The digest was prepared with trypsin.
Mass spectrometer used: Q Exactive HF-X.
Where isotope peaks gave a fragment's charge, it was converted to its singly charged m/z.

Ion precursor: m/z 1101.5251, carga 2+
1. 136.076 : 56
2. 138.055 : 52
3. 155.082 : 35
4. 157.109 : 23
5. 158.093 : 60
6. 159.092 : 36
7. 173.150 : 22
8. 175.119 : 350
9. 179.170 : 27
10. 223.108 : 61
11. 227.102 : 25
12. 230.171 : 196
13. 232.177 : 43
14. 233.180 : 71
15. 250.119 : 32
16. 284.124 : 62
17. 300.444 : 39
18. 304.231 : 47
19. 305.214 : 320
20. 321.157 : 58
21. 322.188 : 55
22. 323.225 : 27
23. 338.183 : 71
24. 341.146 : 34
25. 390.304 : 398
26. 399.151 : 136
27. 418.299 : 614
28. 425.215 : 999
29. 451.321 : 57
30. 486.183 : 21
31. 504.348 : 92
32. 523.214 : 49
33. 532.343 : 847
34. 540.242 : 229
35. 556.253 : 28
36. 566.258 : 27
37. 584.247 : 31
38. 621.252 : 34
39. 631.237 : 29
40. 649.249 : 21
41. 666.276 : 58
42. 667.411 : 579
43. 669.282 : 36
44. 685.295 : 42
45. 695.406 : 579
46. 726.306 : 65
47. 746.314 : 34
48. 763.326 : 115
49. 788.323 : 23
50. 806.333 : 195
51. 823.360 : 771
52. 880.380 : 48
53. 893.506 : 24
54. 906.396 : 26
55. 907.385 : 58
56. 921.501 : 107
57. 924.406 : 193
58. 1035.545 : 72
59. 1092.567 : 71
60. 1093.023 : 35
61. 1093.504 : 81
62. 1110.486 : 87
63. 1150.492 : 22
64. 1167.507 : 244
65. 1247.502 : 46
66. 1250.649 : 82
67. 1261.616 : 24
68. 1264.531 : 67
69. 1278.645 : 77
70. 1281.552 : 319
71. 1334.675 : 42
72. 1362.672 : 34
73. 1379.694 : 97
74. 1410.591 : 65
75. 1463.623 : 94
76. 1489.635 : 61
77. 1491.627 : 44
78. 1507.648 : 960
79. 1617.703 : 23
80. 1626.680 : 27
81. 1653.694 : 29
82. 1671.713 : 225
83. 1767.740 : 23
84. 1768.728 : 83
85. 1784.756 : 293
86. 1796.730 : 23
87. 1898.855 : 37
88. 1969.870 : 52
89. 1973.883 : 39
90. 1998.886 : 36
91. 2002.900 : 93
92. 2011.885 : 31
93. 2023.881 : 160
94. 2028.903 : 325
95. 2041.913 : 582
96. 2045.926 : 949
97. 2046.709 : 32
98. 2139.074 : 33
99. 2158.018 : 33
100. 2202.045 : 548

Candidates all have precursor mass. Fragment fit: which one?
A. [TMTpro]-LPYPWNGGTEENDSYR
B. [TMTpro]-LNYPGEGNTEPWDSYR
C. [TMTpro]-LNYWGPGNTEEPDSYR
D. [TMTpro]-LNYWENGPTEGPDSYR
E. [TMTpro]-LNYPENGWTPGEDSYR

[TMTpro]-LNYPENGWTPGEDSYR, option E. Count of matched b and y ions: 7 for A, 17 for B, 15 for C, 13 for D and 22 for E.

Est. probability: 99%
Matched peaks:
* 175.12 = y1
* 338.18 = y2
* 425.22 = y3
* 540.24 = y4
* 669.28 = y5
* 726.31 = y6
* 823.36 = y7
* 924.41 = y8
* 1110.49 = y9
* 1167.51 = y10
* 1281.55 = y11
* 1410.59 = y12
* 1507.65 = y13
* 1784.76 = y15
* 418.30 = b1
* 532.34 = b2
* 695.41 = b3
* 921.50 = b5
* 1035.55 = b6
* 1092.57 = b7
* 1278.65 = b8
* 1379.69 = b9
* 157.11 = y1-H2O
* 158.09 = y1-NH3
* 321.16 = y2-NH3
* 523.21 = y4-NH3
* 806.33 = y7-NH3
* 906.40 = y8-H2O
* 907.39 = y8-NH3
* 1150.49 = y10-NH3
* 1264.53 = y11-NH3
* 1489.64 = y13-H2O
* 1653.69 = y14-NH3
* 1767.74 = y15-NH3
* 1261.62 = b8-NH3
* 1362.67 = b9-NH3
* 390.30 = a1
* 504.35 = a2
* 667.41 = a3
* 893.51 = a5
* 1250.65 = a8
* 1093.02 = precursor-NH3(2+)
* 2202.05 = precursor
* 155.08 = int(PG)
* 227.10 = int(PE)
* 284.12 = int(PGE)
* 341.15 = int(PEN)
* 399.15 = int(PGED)
* 486.18 = int(PGEDS)
* 584.25 = int(PENGW)
* 649.25 = int(PGEDSY)
* 685.30 = int(PENGWT)
* 136.08 = immonium Y
* 159.09 = immonium W
* 305.21 = tag ion